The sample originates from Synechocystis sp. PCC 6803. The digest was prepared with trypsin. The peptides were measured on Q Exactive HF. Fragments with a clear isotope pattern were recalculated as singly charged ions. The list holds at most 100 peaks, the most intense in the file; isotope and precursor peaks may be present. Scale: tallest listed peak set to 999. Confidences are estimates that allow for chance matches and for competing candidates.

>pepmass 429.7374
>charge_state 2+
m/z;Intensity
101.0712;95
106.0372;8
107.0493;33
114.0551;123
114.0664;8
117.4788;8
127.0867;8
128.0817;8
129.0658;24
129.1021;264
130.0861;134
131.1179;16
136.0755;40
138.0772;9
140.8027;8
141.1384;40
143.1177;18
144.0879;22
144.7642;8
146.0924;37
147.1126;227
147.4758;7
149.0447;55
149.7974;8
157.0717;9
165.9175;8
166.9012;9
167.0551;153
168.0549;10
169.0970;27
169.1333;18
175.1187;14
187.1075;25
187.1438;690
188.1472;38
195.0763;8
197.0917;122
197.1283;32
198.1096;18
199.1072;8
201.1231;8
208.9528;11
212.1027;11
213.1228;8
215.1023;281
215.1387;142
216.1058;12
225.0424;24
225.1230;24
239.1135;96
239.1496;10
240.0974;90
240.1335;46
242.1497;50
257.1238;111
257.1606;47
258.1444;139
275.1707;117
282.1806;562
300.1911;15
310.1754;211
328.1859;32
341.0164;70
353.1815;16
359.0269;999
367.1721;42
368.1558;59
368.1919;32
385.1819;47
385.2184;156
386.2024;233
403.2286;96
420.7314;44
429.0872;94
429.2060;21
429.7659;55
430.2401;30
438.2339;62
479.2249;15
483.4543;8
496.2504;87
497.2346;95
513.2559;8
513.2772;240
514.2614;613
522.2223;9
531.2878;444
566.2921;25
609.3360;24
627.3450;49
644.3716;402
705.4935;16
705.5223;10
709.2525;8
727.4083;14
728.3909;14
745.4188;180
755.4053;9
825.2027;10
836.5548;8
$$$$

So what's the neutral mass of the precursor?
Result 857.460 Da; calc: (m/z − 1.00728) × 2.

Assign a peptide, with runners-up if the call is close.
(ac)-ATLQQQK
Certainty: 99%
Alternative assignments: none in contention

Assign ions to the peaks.
101.0712,immonium Q
114.0551,b1
129.1021,y1-H2O
130.0861,y1-NH3
147.1126,y1
187.1075,a2
187.1438,internal TL-CO
188.1472,internal TL-CO iso1
197.0917,b2-H2O
197.1283,internal TL-H2O
215.1023,b2
215.1387,internal TL
216.1058,b2 iso1
242.1497,internal LQ
257.1238,internal QQ
257.1606,y2-H2O
258.1444,y2-NH3
275.1707,y2
300.1911,a3
310.1754,b3-H2O
328.1859,b3
385.1819,internal QQQ
385.2184,y3-H2O
386.2024,y3-NH3
403.2286,y3
420.7314,precursor-H2O^2
438.2339,b4-H2O
513.2772,y4-H2O
514.2614,y4-NH3
531.2878,y4
566.2921,b5-H2O
627.3450,y5-NH3
644.3716,y5
727.4083,y6-H2O
728.3909,y6-NH3
745.4188,y6

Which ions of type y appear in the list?
y1, y2, y3, y4, y5 and y6.

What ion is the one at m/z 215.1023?
What appears at m/z 215.1023 is b2, namely the first 2 residues (AT), charge 1+.

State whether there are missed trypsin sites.
Missed cleavages: none.